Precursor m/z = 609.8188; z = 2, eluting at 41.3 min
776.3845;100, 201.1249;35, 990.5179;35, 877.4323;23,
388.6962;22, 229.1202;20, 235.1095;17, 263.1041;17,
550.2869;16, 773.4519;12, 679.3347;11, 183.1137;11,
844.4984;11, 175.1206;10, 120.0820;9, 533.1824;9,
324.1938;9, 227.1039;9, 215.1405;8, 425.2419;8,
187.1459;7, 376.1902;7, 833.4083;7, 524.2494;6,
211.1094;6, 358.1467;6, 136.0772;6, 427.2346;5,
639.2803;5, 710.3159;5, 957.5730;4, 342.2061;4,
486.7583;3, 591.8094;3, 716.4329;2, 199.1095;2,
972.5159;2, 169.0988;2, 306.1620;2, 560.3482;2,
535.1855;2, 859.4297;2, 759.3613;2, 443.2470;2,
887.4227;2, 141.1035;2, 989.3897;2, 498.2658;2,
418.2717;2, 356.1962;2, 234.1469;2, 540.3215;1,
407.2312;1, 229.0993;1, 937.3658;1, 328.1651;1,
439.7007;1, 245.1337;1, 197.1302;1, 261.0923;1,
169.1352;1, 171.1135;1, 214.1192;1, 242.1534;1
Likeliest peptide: EVLTPEMLMR
Confidence: 0.99
Calculated monoisotopic mass: 1217.6148 Da
Error: +6.7 ppm
Share of listed intensity explained: 67%
Bonds covered: 7 of 9
Protein match: Kallistatin (SERPINA4, P29622)
Order taken from the database: E1-V2, M7-L8
Annotation: 776.38 is y6 | 201.12 is a2 | 990.52 is y8 | 877.43 is y7 | 388.70 is y6++ | 229.12 is b2 | 550.29 is y4 | 679.33 is y5 | 175.12 is y1 | 324.19 is b3-H2O | 227.10 is int(PE) | 215.14 is int(LT) | 425.24 is b4-H2O | 187.15 is int(LT-CO) | 211.11 is b2-H2O | 358.15 is int(PEM) | 342.21 is b3 | 486.76 is y8-H2O++ | 199.11 is int(TP) | 972.52 is y8-H2O | 306.16 is y2 | 859.43 is y7-H2O | 759.36 is y6-NH3 | 245.13 is int(ML) | 197.13 is int(LT-H2O) | 261.09 is int(EM) | 171.11 is int(TP-CO)

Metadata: Sample source (organism): Homo sapiens. Fragmentation | HCD.